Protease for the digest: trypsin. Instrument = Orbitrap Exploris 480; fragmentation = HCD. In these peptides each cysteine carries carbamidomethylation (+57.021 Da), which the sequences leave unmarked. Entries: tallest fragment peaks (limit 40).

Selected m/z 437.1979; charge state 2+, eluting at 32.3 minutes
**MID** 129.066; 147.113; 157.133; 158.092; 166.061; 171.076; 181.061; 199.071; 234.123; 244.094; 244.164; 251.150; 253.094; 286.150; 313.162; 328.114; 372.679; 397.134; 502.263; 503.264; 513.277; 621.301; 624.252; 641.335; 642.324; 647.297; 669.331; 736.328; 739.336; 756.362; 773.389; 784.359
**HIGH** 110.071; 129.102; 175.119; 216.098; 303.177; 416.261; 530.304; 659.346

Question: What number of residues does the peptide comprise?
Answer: Number of residues: 7.

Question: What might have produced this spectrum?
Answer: HDEVMSR
Assignment confidence: fairly high
Competing matches: none in contention

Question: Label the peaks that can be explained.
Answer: 175.119 = y1+; 621.301 = y5+; 736.328 = y6+; 253.094 = b2+; 158.092 = y1-NH3+; 110.071 = H immonium

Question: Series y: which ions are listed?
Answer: y1, y5 and y6.